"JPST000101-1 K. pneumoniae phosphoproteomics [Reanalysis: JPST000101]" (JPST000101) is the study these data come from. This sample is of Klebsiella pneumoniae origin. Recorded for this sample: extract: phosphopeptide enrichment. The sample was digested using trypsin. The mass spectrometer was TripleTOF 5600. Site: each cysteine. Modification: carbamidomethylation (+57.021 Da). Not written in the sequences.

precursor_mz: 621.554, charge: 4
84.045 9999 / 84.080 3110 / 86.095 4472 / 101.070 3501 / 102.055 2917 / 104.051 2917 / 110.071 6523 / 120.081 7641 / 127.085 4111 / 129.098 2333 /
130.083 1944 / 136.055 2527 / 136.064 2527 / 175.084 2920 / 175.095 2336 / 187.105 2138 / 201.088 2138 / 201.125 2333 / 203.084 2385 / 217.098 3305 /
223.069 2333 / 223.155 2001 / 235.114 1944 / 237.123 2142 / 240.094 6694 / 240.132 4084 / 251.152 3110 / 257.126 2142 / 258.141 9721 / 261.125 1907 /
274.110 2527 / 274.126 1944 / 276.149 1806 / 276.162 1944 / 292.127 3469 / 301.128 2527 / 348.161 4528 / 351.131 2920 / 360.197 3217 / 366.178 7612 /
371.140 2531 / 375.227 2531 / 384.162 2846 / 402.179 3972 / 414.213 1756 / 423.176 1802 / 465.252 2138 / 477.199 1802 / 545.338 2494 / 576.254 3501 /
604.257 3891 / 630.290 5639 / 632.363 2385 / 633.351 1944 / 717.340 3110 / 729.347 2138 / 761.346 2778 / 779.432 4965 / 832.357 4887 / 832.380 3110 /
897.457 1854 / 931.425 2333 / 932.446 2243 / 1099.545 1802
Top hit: AMTYHLDVVSAEQQMFSGLVEK (0.90)
Modifications: none | Monoisotopic mass: 2482.1872 Da | Matched intensity: 47% | Bond coverage: 9 of 21 | Protein match: ATP synthase epsilon chain (atpC, A6TG35) | Location: 2-23 | Neutral mass: 2482.187 Da
Ion assignments: 84.045 = imm E-H2O; 84.080 = imm K-NH3; 86.095 = imm L/I; 101.070 = imm Q; 102.055 = imm E; 104.051 = imm M; 110.071 = imm H; 120.081 = imm F; 203.084 = b_2; 258.141 = y_2-H2O; 292.127 = int FSG; 366.178 = int HLD; 375.227 = y_3; 402.179 = int TYH; 414.213 = int YHL; 545.338 = y_5; 604.257 = b_5; 632.363 = y_6; 717.340 = b_6; 779.432 = y_7; 832.357 = b_7; 931.425 = b_8; 1099.545 = b_10-H2O